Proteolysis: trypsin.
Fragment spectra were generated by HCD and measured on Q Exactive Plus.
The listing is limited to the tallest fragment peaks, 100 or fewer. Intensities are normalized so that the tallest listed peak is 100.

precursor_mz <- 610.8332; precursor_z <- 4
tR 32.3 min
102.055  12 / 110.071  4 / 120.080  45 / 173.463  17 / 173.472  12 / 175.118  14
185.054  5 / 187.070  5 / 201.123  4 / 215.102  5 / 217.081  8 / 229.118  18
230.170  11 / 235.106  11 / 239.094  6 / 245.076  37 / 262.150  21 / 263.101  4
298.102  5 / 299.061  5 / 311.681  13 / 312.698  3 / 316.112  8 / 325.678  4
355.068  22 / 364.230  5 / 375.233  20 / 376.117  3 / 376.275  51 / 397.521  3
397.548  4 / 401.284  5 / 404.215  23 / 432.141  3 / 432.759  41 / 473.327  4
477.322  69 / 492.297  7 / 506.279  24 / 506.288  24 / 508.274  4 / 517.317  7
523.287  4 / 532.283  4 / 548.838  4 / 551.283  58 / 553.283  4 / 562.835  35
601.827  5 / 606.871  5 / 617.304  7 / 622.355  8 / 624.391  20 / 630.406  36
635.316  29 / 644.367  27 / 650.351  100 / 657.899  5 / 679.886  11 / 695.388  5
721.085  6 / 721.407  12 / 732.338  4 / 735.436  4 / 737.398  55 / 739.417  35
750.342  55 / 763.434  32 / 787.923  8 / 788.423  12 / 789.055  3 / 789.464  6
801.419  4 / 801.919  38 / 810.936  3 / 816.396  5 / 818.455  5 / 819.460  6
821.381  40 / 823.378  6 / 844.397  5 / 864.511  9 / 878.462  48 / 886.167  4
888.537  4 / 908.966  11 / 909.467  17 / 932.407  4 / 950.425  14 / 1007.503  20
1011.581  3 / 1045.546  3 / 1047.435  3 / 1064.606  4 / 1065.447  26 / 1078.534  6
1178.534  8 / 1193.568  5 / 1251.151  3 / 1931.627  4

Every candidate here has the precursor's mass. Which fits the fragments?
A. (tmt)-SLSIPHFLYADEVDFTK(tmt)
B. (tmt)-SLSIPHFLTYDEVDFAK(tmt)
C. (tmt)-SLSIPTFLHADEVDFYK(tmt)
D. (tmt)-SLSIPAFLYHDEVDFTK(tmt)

(tmt)-SLSIPHFLYADEVDFTK(tmt), option A. b and y ions that find a matching peak: 16 for A, 8 for B, 4 for C and 11 for D.

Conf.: confident
Annotated peaks: 102.055 (Imm-E), 110.071 (Imm-H), 120.080 (Imm-F), 230.170 (tag ion), 298.102 (internal-ADE-H2O), 312.698 (y3(2+)), 316.112 (internal-ADE), 376.275 (y1), 432.759 (b6(2+)), 477.322 (y2), 517.317 (b3), 562.835 (b8(2+)), 624.391 (y3), 630.406 (b4), 644.367 (b9(2+)), 679.886 (b10(2+)), 721.407 (y4-H2O), 737.398 (b11(2+)), 739.417 (y4), 801.919 (b12(2+)), 864.511 (b6), 908.966 (b14(2+)), 909.467 (b14(2+) 13C), 1011.581 (b7)